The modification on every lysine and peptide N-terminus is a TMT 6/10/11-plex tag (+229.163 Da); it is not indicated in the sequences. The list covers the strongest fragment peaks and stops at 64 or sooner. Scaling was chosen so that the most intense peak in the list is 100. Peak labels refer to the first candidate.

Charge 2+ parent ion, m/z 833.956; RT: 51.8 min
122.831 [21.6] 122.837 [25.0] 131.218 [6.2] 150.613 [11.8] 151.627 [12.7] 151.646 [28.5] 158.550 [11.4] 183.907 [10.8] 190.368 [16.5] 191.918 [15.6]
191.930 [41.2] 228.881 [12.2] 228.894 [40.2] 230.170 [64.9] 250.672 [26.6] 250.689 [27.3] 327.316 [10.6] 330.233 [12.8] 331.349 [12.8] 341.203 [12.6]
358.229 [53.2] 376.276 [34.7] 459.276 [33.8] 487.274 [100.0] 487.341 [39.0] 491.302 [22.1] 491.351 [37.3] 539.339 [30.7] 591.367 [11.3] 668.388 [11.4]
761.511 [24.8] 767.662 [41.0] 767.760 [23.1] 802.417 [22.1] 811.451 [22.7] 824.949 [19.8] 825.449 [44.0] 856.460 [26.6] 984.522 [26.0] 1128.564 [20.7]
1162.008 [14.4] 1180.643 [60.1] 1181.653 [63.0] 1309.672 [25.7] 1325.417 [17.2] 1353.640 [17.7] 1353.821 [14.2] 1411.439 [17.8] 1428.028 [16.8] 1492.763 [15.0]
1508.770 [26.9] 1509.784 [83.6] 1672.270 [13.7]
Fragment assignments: 230.170 [intact tag] | 330.233 [a1] | 358.229 [b1] | 376.276 [y1] | 459.276 [a2] | 487.274 [b2] | 539.339 [y2] | 668.388 [y3] | 811.451 [b5] | 824.949 [parent-H2O^2+] | 825.449 [parent-NH3^2+] | 856.460 [y5] | 984.522 [y6] | 1128.564 [b8] | 1180.643 [y8] | 1181.653 [y8 isotope] | 1309.672 [y9]
Best hit: QEPVQSTEYK, 0.99
Molecular formula: C68[13C]8H121N15[15N]2O24
Theoretical neutral mass: 1665.8979 Da
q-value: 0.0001
Neutral mass: 1665.897 Da
Order not shown by the fragments: P3-V4, S6-T7

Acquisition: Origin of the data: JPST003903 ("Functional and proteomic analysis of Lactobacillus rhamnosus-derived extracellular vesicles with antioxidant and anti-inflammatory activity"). Species of origin: Lacticaseibacillus rhamnosus. The study compares the proteomes of naturally secreted extracellular vesicles (EVs) and artificially generated cell-derived vesicles (CDVs) from a water kefir isolate of Lactobacillus rhamnosus. The vesicle types were also compared in antioxidant and anti-inflammatory cell assays. Six samples were TMT 6-plex labelled and pooled into one LC-MS/MS run. Conditions of this sample: strain: BS-Pro-8 (KCTC 15876BP); material: bacterial vesicles (extracellular vesicles and cell-derived vesicles, pooled); method: TMT 6-plex, nano-LC C18, Orbitrap Exploris 480; tmt channels: extracellular vesicles and cell-derived vesicles. Protein digestion was performed with trypsin. Fragmentation technique: HCD.